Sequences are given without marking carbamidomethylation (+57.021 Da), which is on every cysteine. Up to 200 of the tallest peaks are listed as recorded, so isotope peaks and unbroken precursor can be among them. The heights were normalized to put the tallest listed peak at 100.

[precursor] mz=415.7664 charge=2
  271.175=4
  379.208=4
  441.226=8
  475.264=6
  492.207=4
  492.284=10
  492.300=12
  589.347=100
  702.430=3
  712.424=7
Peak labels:
m/z 379.21: y3
m/z 492.30: y4
m/z 589.35: y5
m/z 702.43: y6
m/z 475.26: y4-NH3
Candidates:
1. KLPLGFR, 99%
Elemental formula: C40H67N11O8
Theoretical neutral mass: 829.5174 Da
Precursor mass error: +1.0 ppm
Backbone bonds with an ion: 4 of 6
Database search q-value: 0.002
Species: Flavobacterium johnsoniae

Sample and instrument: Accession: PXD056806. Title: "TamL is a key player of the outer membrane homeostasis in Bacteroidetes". Sample species: Flavobacterium johnsoniae. Recorded for this sample: medium: CYE medium. Protease for the digest: trypsin. Note that the instrument was timsTOF Pro.